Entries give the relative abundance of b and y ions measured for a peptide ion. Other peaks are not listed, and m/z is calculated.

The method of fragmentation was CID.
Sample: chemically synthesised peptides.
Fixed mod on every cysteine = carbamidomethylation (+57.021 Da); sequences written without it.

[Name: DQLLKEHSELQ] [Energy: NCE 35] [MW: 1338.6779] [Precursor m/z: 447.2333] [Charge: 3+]
m/z	Abund	Annotation
597.312	999	b10(2+)
598.356	648	b5
435.719	231	y7(2+)
548.803	219	y9(2+)
540.770	187	b9(2+)
432.732	117	b7(2+)
147.076	101	y1
244.093	89	b2
389.203	68	y3
357.177	44	b3
470.261	39	b4
260.160	29	y2
492.261	21	y8(2+)
476.235	13	y4
476.248	13	b8(2+)
951.489	12	b8
371.672	7	y6(2+)
364.203	6	b6(2+)
727.398	5	b6
612.833	3	y10(2+)
742.337	2	y6
307.151	1	y5(2+)
1080.532	1	b9
864.457	1	b7

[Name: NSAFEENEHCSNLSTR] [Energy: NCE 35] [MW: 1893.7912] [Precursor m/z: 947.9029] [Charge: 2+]
m/z	Abund	Annotation
974.447	999	y8
837.388	887	y7
1217.533	545	y10
847.365	522	y14(2+)
1346.575	483	y11
677.358	481	y6
1218.448	435	b10
1058.417	325	b9
811.847	319	y13(2+)
1103.490	313	y9
921.358	280	b8
1475.618	273	y12
890.881	256	y15(2+)
1532.607	222	b13
363.199	186	y3
738.313	182	y12(2+)
678.273	157	b6
590.326	117	y5
476.283	109	y4
1622.686	108	y13
1419.523	100	b12
673.791	82	y11(2+)
1305.480	80	b11
549.230	45	b5
420.188	43	b4
792.316	36	b7
273.119	30	b3
487.727	28	y8(2+)
1720.687	25	b15
1619.639	25	b14
1693.724	25	y14
710.265	23	b12(2+)
276.167	23	y2
609.270	23	y10(2+)
653.244	12	b11(2+)
766.807	10	b13(2+)
810.323	6	b14(2+)
552.249	4	y9(2+)

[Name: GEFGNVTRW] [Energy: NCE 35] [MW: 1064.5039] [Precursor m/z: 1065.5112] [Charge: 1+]
m/z	Abund	Annotation
879.447	999	y7
861.421	149	b8
675.357	24	y5
732.379	18	y6
604.273	18	b6
561.314	13	y4
462.246	10	y3
505.204	7	b5
705.320	6	b7
361.198	5	y2
1008.490	4	y8
391.161	2	b4
334.140	1	b3